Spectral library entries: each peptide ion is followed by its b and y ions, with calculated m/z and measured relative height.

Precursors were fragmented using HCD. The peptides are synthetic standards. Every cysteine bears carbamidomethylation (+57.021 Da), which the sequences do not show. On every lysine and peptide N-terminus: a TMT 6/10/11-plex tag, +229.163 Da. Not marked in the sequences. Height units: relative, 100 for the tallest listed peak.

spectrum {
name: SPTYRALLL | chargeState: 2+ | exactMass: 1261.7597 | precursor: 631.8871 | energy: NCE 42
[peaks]
    132.1019	10 y1+
    245.1860	24 y2+
    317.2022	100 b1+
    417.7372	67 b5++
    453.2558	18 b6++
    473.7896	2 y8++
    509.7978	23 b7++
    515.3027	86 b3+
    566.3398	14 b8++
    585.4083	7 y5+
    678.3660	27 b4+
    748.4716	7 y6+
    849.5193	5 y7+
    905.5042	1 b6+
    946.5720	56 y8+
    1018.5883	2 b7+
}

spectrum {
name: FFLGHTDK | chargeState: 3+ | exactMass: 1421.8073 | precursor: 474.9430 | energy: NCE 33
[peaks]
    296.6788	1 y3++
    365.2083	15 y4++
    376.2757	41 y1+
    377.2386	15 b1+
    393.7190	3 y5++
    416.2394	16 b5++
    450.2610	2 y6++
    466.7632	9 b6++
    491.3027	49 y2+
    523.7952	1 y7++
    524.3070	35 b2+
    592.3503	81 y3+
    637.3911	25 b3+
    694.4125	100 b4+
    729.4092	3 y4+
    786.4307	4 y5+
    831.4715	2 b5+
}

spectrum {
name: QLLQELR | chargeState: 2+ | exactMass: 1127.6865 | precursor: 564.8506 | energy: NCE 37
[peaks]
    175.1190	100 y1+
    288.2030	80 y2+
    358.2288	36 b1+
    417.2456	4 y3+
    471.3128	41 b2+
    545.3042	6 y4+
    584.3969	43 b3+
    658.3882	11 y5+
    712.4555	38 b4+
    771.4723	18 y6+
    841.4981	57 b5+
    954.5822	11 b6+
}

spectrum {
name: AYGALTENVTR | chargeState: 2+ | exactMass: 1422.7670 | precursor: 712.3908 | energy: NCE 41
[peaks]
    175.1190	76 y1+
    276.1666	17 y2+
    301.2073	69 b1+
    360.1878	1 y6++
    375.2350	10 y3+
    464.2707	24 b2+
    489.2780	40 y4+
    521.2921	42 b3+
    592.3292	100 b4+
    618.3206	8 y5+
    705.4133	53 b5+
    719.3682	8 y6+
    806.4610	22 b6+
    832.4523	8 y7+
    903.4894	6 y8+
    935.5035	21 b7+
    960.5109	17 y9+
    1049.5465	18 b8+
    1123.5742	16 y10+
    1148.6149	1 b9+
}

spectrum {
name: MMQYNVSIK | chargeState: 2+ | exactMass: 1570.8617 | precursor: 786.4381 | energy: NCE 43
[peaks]
    361.2107	100 b1+
    376.2757	80 y1+
    489.3598	21 y2+
    492.2512	64 b2+
    576.3918	36 y3+
    620.3098	66 b3+
    675.4603	10 y4+
    783.3731	27 b4+
    789.5032	6 y5+
    897.4160	38 b5+
    952.5665	6 y6+
    996.4844	8 b6+
    1083.5165	6 b7+
}

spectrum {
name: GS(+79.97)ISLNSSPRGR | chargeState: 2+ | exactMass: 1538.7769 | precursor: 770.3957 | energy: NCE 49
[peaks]
    175.1190	100 y1+
    232.1404	33 y2+
    287.1917	78 b1+
    454.1900	7 b2+
    485.2943	11 y4+
    572.3263	5 y5+
}

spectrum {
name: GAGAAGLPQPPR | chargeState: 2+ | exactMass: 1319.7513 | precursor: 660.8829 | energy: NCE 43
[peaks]
    175.1190	24 y1+
    272.1717	7 y2+
    287.1917	22 b1+
    358.2288	14 b2+
    369.2245	38 y3+
    415.2502	17 b3+
    486.2874	30 b4+
    497.2831	2 y4+
    557.3245	26 b5+
    594.3358	22 y5+
    614.3459	100 b6+
    707.4199	2 y6+
    727.4300	53 b7+
    764.4413	5 y7+
    824.4828	1 b8+
    835.4785	6 y8+
    906.5156	2 y9+
    952.5413	7 b9+
    963.5370	6 y10+
    1034.5741	3 y11+
}